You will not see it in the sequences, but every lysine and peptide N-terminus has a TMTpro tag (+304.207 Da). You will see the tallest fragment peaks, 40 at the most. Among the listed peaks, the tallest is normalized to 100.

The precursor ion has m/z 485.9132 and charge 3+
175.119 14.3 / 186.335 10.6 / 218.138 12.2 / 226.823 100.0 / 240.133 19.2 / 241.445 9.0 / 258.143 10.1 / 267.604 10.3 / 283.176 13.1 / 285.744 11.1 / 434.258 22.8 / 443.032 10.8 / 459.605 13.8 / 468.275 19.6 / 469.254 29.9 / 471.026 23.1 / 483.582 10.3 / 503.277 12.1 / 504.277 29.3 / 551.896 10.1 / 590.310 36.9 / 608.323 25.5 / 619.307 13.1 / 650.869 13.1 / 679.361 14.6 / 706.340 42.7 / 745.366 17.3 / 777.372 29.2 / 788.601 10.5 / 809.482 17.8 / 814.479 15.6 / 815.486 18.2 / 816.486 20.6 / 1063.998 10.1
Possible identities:
1) ESSAASDTEVR (firm)
Mods: only the fixed ones
Theoretical neutral mass: 1454.7174 Da
Explained intensity: 36%
Bonds covered: 7 of 10
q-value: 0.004
Organism: Bdellovibrio bacteriovorus
Peak annotations: 175.119 y(1), 434.258 b(1), 503.277 b(2)-H2O, 504.277 y(4), 590.310 b(3)-H2O, 608.323 b(3), 619.307 y(5), 679.361 b(4), 706.340 y(6), 777.372 y(7)

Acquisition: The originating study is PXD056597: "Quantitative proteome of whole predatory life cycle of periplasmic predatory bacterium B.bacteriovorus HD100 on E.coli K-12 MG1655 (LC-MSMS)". The analysed material came from Bdellovibrio bacteriovorus HD100. The sample: strain: HD100 and K-12 MG1655; material: cell pellet; genotype: wild type; medium: Ca/HEPES buffer. The digesting enzyme was trypsin. Analysis was carried out on Orbitrap Fusion Lumos.